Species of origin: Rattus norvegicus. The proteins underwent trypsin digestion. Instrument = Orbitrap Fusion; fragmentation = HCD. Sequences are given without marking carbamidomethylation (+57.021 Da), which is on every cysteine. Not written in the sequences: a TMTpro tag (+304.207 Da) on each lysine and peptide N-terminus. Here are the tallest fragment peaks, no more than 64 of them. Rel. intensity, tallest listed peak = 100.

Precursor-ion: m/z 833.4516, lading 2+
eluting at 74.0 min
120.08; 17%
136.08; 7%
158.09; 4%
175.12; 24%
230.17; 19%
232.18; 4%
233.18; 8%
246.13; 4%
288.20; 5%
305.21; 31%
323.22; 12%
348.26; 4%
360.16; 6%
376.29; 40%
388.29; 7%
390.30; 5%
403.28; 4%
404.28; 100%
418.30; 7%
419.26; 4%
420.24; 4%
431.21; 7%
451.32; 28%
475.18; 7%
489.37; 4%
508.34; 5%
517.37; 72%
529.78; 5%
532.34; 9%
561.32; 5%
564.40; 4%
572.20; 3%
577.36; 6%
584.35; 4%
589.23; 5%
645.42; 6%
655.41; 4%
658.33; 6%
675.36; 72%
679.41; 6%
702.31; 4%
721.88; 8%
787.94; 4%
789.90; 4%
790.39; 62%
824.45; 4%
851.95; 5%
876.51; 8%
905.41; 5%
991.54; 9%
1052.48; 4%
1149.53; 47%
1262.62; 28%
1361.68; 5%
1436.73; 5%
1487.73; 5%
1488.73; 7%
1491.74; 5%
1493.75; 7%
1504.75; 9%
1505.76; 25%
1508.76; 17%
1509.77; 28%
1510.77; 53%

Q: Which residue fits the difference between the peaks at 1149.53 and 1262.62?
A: The residue matching the gap of 113.09 is leucine or isoleucine (L/I), residue mass 113.08.

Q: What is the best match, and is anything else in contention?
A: VLPFDDNICLR
Assignment confidence: 99%
Competing matches: n/a

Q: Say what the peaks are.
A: 120.08 [imm(F)]; 158.09 [y1-NH3]; 175.12 [y1]; 288.20 [y2]; 305.21 [cleaved tag]; 360.16 [PFD internal]; 376.29 [a1]; 404.28 [b1]; 431.21 [y3-NH3]; 475.18 [PFDD internal]; 489.37 [a2]; 517.37 [b2]; 561.32 [y4]; 589.23 [PFDDN internal]; 658.33 [y5-NH3]; 675.36 [y5]; 702.31 [PFDDNI internal]; 790.39 [y6]; 824.45 [precursor-H2O^2]; 876.51 [b5]; 905.41 [y7]; 991.54 [b6]; 1052.48 [y8]; 1149.53 [y9]; 1262.62 [y10]; 1361.68 [b9-NH3]

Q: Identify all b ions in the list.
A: b1, b2, b5 and b6.

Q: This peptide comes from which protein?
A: Cadherin EGF LAG seven-pass G-type receptor 2 (Celsr2, Q9QYP2), residues 449 to 459 (shared; other genes: 1).